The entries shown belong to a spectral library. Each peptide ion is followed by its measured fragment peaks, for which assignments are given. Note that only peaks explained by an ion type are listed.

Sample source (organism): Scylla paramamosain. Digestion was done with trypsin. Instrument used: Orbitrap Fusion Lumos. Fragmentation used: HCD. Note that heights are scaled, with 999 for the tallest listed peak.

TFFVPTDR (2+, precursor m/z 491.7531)
112.087	43	Imm-R-NH3
120.081	626	Imm-F
158.092	78	y1-NH3
175.119	758	y1
221.128	999	a2
244.627	55	y4++
249.123	369	b2
273.119	74	y2-NH3
290.146	55	y2
314.135	51	internal PTD
391.194	42	y3
396.192	43	b3
470.235	37	y4-H2O
471.219	183	y4-NH3
488.246	603	y4
587.314	183	y5
734.382	606	y6
Match probability: 0.99

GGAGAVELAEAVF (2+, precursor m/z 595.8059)
102.055	68	Imm-E
120.081	999	Imm-F
158.092	37	a3
166.086	562	y1
228.134	35	internal GAV
243.109	41	b4
265.155	60	y2
272.124	80	internal AEA
286.151	71	a5
300.155	53	internal AVE
314.146	119	b5
314.171	46	internal ELA
342.201	36	internal VEL
371.192	33	internal AEAV
385.222	54	a6
413.214	70	b6
524.245	39	b7-H2O
542.256	53	b7
637.329	37	b8-H2O
655.340	56	b8
708.368	30	b9-H2O
726.379	69	b9
855.418	37	b10
Match probability: 0.99

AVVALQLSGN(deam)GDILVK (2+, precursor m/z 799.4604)
101.071	104	Imm-Q
129.102	197	y1-H2O
130.086	99	y1-NH3
143.118	535	a2
147.113	245	y1
171.113	915	b2
246.181	255	y2
270.181	999	b3
284.197	191	internal VAL
286.140	135	internal GDI
288.083	227	internal N(deam)GD
313.187	245	internal ALQ
313.224	115	a4
341.218	485	b4
345.104	271	internal GN(deam)GD
355.234	251	internal LQL
359.265	277	y3
373.171	107	internal LSGN(deam)
399.224	85	internal GDIL
401.167	109	internal N(deam)GDI
412.255	53	internal VALQ
454.302	92	b5
472.349	230	y4
587.375	50	y5
644.397	245	y6
759.424	133	y7
816.445	169	y8
903.477	324	y9
1016.562	207	y10
1127.594	131	y11-NH3
Match probability: 0.99